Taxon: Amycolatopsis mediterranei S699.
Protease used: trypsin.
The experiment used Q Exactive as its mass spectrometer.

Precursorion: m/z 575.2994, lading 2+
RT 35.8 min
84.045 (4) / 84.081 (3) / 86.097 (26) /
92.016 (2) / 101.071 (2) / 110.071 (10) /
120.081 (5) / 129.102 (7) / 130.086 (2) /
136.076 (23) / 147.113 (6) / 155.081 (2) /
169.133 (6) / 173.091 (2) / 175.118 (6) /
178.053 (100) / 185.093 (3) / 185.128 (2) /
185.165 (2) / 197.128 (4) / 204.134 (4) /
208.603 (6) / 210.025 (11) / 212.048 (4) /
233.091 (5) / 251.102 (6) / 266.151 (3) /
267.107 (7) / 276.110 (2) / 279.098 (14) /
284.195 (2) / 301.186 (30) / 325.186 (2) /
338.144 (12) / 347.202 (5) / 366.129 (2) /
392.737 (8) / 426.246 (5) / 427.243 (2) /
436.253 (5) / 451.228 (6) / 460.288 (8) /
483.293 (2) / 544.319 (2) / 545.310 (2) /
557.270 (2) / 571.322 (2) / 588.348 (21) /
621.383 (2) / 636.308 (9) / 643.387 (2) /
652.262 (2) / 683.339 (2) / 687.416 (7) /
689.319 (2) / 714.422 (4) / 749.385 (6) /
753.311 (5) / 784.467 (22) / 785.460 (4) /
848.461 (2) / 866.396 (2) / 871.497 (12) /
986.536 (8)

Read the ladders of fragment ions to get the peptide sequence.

In neutral form, the 2+ precursor at m/z 575.2994 has a mass of 1148.584 Da.

Starting from water plus a proton (19.018), the y series reads from the C-terminus:
y1 175.118: +156.100 = R
y3 347.202: +172.084 = tentatively A + T, order unknown
y4 460.288: +113.086 = L/I
y5 588.348: +128.060 = Q
y6 687.416: +99.068 = V
y7 784.467: +97.051 = P
y8 871.497: +87.030 = S
y9 986.536: +115.039 = D
Taking the last y ion from MH+ leaves 163.06 = Y

b ions in order from the N-terminus, measured from a proton (1.007):
b2 279.098: +278.091 = tentatively D + Y, or F + M, or M + M(+15.99), order unknown
b3 366.129: +87.031 = S

Together the steps give YDSPVQL{172.084}R, with each open stretch written as its mass. L is written for L/I.

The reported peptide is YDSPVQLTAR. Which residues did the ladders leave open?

The gap of 172.084 is TA, calculated 172.085.
Whole peptide: calculated 1148.583 Da, measured 1148.584.

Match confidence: 0.99
Identified fragments: {"84.045": "immonium Q-NH3", "86.097": "immonium L/I", "101.071": "immonium Q", "136.076": "immonium Y", "175.118": "y1+", "251.102": "a2+", "279.098": "b2+", "325.186": "int PVQ", "347.202": "y3+", "366.129": "b3+", "392.737": "y7++", "427.243": "y8-H2O++", "436.253": "y8++", "460.288": "y4+", "571.322": "y5-NH3+", "588.348": "y5+", "687.416": "y6+", "784.467": "y7+", "871.497": "y8+", "986.536": "y9+"}